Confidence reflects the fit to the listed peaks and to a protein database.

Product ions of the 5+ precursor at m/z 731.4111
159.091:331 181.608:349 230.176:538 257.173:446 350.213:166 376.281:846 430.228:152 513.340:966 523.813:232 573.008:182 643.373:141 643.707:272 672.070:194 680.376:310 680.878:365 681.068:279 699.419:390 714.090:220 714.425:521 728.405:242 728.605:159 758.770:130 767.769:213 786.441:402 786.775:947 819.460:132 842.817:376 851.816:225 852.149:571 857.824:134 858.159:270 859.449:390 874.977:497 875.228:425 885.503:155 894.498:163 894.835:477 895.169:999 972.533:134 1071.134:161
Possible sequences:
1) (+229.16)-MEAAGK(+229.16)PTDK(+229.16)PNLVC(+57.02)GPVQIC(+57.02)WHK(+229.16) (99%)
Mods: a TMT 6/10/11-plex tag on the N-terminus, a TMT 6/10/11-plex tag on K6, a TMT 6/10/11-plex tag on K10, carbamidomethylation on C15, carbamidomethylation on C21 and a TMT 6/10/11-plex tag on K24
Chemical formula: C151[13C]16H270N38[15N]4O42S3
Calculated monoisotopic mass: 3651.9863 Da
Precursor mass error: +9.0 ppm
Matched intensity: 72%
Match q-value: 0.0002
Neutral mass: 3652.019 Da
Order taken from the database: M1-K6, P7-D9, P11-N12, C15-G16, P17-V18
Matched peaks: [(159.091, "W immonium"), (257.173, "y2²⁺"), (350.213, "y3²⁺"), (376.281, "y1"), (430.228, "y4²⁺"), (513.340, "y2"), (523.813, "b6²⁺"), (573.008, "b10³⁺"), (643.373, "b12³⁺"), (643.707, "b12³⁺ iso1"), (680.376, "b9²⁺"), (680.878, "b9²⁺ iso1"), (681.068, "b13³⁺"), (699.419, "y3"), (714.090, "b14³⁺"), (714.425, "b14³⁺ iso1"), (786.441, "b16³⁺"), (786.775, "b16³⁺ iso1"), (851.816, "b18³⁺"), (852.149, "b18³⁺ iso1"), (859.449, "y4"), (894.498, "b19³⁺"), (894.835, "b19³⁺ iso1"), (895.169, "b19³⁺ iso2"), (972.533, "y5")]

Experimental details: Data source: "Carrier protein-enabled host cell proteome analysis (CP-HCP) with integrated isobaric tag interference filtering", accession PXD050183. Taxon: Escherichia coli. Proteins were subjected to digestion with trypsin. Spectra were acquired by HCD fragmentation; the instrument was Orbitrap Fusion.